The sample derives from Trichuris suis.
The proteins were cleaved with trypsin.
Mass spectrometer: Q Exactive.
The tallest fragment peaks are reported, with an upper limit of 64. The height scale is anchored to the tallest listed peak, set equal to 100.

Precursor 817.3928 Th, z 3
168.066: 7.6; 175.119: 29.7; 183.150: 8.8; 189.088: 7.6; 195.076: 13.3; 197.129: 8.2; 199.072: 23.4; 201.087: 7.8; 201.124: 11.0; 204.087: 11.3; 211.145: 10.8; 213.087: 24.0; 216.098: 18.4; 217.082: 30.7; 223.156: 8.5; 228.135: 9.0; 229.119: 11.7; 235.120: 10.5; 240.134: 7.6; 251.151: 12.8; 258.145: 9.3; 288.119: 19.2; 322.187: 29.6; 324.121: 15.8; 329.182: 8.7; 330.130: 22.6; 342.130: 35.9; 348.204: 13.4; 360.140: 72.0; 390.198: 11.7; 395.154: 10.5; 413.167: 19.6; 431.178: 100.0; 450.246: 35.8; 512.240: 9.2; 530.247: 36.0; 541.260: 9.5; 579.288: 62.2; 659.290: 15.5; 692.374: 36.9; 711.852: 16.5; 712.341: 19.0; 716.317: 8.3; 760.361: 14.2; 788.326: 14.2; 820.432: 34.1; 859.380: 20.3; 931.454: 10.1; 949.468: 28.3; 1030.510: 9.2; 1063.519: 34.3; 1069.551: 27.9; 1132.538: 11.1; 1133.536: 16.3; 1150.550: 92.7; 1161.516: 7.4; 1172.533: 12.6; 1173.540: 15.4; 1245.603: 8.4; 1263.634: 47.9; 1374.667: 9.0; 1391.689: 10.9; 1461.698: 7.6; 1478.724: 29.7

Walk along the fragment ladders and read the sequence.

Charge 3+ and m/z 817.3928 put the neutral mass of the precursor at 2449.157 Da.

Take water plus a proton (19.018) as the start and read the y series from the C-terminus:
y1 175.119: +156.101 = R
y2 322.187: +147.068 = F
y3 450.246: +128.059 = Q
y4 579.288: +129.042 = E
y5 692.374: +113.086 = L/I
y6 820.432: +128.058 = Q
y7 949.468: +129.036 = E
y8 1063.519: +114.051 = N
y9 1150.550: +87.031 = S
y10 1263.634: +113.084 = L/I
y11 1391.689: +128.055 = Q
y12 1478.724: +87.035 = S
MH+ - last y ion: 971.44 = residues left unassigned

b ladder, starting at 1.007 for a proton, read from the N-terminus:
b? 360.140: +359.133 = residues left unassigned
b? 431.178: +71.038 = A
b? 530.247: +99.069 = V
b? 659.290: +129.043 = E
b? 788.326: +129.036 = E

From b 788.326, y 1478.724 and the neutral mass: 184.12 = tentatively A + L/I, order unknown

Result: [359.133 Da]AVEE[184.12 Da]SQLSNEQLEQFR, incomplete where a mass is shown. L is written for L/I.

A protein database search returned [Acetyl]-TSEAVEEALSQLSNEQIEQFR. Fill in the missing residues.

The gap of 359.133 is [Acetyl]-TSE, calculated 359.133.
The gap of 184.12 is AL, calculated 184.121.
Total: 2449.161 Da calculated, 2449.157 Da from the precursor.

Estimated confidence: 99%
Assignments: y(1) at 175.12, y(2) at 322.19, y(3) at 450.25, y(4) at 579.29, y(5) at 692.37, y(6) at 820.43, y(7) at 949.47, y(8) at 1063.52, y(9) at 1150.55, y(10) at 1263.63, y(11) at 1391.69, y(12) at 1478.72, b(3) at 360.14, b(4) at 431.18, b(5) at 530.25, b(6) at 659.29, b(7) at 788.33, y(9)-H2O at 1132.54, y(11)-NH3 at 1374.67, y(12)-NH3 at 1461.70, b(2)-H2O at 213.09, b(3)-H2O at 342.13, b(4)-H2O at 413.17, b(5)-H2O at 512.24, internal SE-CO at 189.09, internal SE-H2O at 199.07, internal EA at 201.09, internal LS at 201.12, internal SQ at 216.10, internal SE at 217.08, internal VE at 229.12, internal SEA at 288.12, internal LSQ at 329.18, internal EEA at 330.13